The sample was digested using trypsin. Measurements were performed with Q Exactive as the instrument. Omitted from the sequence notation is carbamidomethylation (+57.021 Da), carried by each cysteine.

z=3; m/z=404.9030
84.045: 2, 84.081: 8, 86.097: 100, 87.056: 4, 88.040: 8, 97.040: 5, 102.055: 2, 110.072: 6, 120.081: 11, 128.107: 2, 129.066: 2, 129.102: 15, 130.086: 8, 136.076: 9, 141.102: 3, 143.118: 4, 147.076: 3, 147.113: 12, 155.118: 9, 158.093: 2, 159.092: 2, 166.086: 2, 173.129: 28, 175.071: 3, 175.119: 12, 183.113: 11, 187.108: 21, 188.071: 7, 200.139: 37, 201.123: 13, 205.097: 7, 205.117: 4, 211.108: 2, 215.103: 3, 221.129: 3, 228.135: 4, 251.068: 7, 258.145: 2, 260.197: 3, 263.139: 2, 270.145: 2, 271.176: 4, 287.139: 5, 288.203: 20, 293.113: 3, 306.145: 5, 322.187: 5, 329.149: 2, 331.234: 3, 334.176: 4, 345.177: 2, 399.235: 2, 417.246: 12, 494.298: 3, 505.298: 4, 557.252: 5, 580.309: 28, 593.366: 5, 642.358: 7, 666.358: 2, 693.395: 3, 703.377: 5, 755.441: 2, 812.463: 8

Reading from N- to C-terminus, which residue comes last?
K (lysine).

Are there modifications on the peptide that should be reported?
The answer is no.

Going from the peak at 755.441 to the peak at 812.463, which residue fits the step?
Taking the difference yields 57.022, in agreement with glycine (G), residue mass 57.021.

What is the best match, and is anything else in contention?
1) LSSLGLHTSGLK, 0.99

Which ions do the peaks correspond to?
mz,ion
84.08,immonium K-17
86.10,immonium L/I
110.07,immonium H
129.10,y1-18
130.09,y1-17
147.11,y1
173.13,a2
183.11,b2-18
201.12,b2
258.15,SLG internal
260.20,y2
270.15,b3-18
345.18,SSLG internal
505.30,y5
642.36,y6
755.44,y7
812.46,y8

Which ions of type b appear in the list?
b2.

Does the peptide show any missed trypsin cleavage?
Count: 0.

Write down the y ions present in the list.
y1, y2, y5, y6, y7 and y8.

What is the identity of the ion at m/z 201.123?
Peak at m/z 201.123, assigned b2: the first 2 residues (LS), charge 1+.